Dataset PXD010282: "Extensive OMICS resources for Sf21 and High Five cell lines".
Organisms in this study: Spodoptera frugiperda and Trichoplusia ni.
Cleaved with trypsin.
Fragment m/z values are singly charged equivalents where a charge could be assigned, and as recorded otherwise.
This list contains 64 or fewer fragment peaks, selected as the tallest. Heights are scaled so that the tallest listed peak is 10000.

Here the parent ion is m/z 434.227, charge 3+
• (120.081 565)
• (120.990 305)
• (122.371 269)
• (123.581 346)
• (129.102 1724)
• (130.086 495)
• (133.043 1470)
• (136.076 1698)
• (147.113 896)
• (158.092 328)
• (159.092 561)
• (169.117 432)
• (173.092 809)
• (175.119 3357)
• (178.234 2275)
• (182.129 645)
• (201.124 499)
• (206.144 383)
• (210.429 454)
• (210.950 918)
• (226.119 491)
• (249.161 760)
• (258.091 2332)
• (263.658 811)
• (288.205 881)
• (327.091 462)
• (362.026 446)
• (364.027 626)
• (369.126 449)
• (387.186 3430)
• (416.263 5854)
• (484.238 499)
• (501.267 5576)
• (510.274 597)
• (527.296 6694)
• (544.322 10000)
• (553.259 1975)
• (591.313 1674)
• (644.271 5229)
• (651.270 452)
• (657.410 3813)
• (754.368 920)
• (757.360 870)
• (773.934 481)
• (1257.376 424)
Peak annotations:
544.32 → y4+
527.30 → y4-NH3+
416.26 → y3+
644.27 → b5+
657.41 → y5+
387.19 → b3+
175.12 → y1+
258.09 → internal PC[Carbamidomethyl]
133.04 → immonium C(cam)
288.21 → y2+
757.36 → b6+
484.24 → b4+
158.09 → y1-NH3+
Match: KEEPC[Carbamidomethyl]IQQIR [almost certain]
Elemental formula: C54H93N17O18S | Bonds covered: 7 of 9 | Neutral mass: 1299.659 Da